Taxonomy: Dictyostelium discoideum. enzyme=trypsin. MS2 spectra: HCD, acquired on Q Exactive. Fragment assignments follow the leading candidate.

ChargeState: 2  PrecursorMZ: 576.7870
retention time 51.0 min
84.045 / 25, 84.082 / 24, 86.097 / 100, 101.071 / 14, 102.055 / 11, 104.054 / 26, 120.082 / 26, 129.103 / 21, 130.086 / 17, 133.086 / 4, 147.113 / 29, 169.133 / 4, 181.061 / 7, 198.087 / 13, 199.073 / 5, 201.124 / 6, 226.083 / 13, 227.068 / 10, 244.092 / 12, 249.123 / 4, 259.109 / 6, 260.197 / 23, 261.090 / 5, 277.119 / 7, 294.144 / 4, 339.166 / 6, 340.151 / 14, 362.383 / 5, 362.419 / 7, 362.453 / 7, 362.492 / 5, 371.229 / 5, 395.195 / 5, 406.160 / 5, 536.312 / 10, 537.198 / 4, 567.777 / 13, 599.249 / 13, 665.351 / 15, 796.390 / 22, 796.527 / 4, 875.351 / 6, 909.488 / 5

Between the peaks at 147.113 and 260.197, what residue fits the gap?
The peaks are 113.084 apart, matching leucine or isoleucine (L/I) with residue mass 113.084.

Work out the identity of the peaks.
147.113	y1 +K
260.197	y2 +I
536.312	y4 +FE
665.351	y5 +E
796.390	y6 +M
909.488	y7 +L
244.092	b2 +QD
129.103	y1-H2O
130.086	y1-NH3
371.229	y3-H2O
226.083	b2-H2O
227.068	b2-NH3
339.166	b3-H2O
340.151	b3-NH3
599.249	b5-H2O
875.351	b7-H2O
101.071	a1
567.777	prec-H2O^2
249.123	internal EF-CO
259.109	internal EF-H2O
261.090	internal ME
277.119	internal EF
406.160	internal EFE
84.045	imm. E-H2O
84.082	imm. K-NH3
86.097	imm. L/I
102.055	imm. E
104.054	imm. M
120.082	imm. F

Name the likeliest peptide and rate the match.
QDLMEFEIK 0.99

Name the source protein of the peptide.
PH domain-containing protein DDB_G0275795 (DDB_G0275795, Q1ZXL0), residues 498 to 506.